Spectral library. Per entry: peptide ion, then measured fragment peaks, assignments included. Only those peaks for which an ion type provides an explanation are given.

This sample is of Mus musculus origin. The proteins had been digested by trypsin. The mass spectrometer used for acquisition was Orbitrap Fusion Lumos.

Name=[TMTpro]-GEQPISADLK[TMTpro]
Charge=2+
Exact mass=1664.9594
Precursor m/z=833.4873
mass	intensity [%]	assignment
1102.572	42	b8
1047.636	74	y7
987.540	17	b7
916.506	24	b6
837.499	56	y5
829.476	39	b5
801.476	27	a5
750.468	16	y4
716.391	16	b4
679.434	21	y3
619.336	100	b3
591.340	20	a3
564.404	67	y2
491.278	49	b2
463.283	15	a2
451.319	96	y1
362.235	19	b1
305.214	63	tag ion
P(correct): 0.99

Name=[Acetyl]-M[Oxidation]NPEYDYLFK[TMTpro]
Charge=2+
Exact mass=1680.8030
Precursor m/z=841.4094
mass	intensity [%]	assignment
1378.718	3	y8
1281.663	3	y7
1152.621	15	y6
989.560	20	y5
874.533	27	y4
808.280	3	b6
791.255	6	b6-17
781.339	2	int(PEYDYL)
711.471	42	y3
693.254	2	b5
668.255	9	int(PEYDY)
598.388	100	y2
530.191	16	b4
513.164	15	b4-17
505.192	52	int(PEYD)
504.209	3	int(NPEY)
451.319	78	y1
442.160	5	int(YDY)
401.148	6	b3
390.165	15	int(PEY)
341.145	24	int(NPE)
323.135	4	int(NPE-18)
305.214	11	tag ion
304.096	29	b2
286.085	4	b2-18
279.097	6	int(YD)
240.097	6	b2-64
227.102	37	int(PE)
212.103	19	int(NP)
199.107	13	int(PE-28)
190.053	44	b1
184.108	3	int(NP-28)
162.058	3	a1
136.075	10	imm Y
P(correct): 0.99

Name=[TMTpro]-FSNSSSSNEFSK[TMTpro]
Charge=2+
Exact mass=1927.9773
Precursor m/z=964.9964
mass	intensity [%]	assignment
1477.707	22	y11
1391.647	32	b10
1390.678	14	y10
1276.637	28	y9
1244.571	59	b9
1216.573	13	a9
1189.605	22	y8
1115.528	48	b8
1102.571	39	y7
1015.536	43	y6
1001.486	15	b7
983.469	14	b7-18
956.482	24	precursor-17(2+)
928.504	27	y5
914.449	27	b6
896.437	12	b6-18
827.420	43	b5
814.461	29	y4
809.409	13	b5-18
799.428	15	a5
740.392	31	b4
712.396	21	a4
685.420	66	y3
653.359	45	b3
539.315	40	b2
538.352	100	y2
511.320	13	a2
452.283	97	b1
451.320	94	y1
424.287	58	a1
305.214	77	tag ion
P(correct): 0.99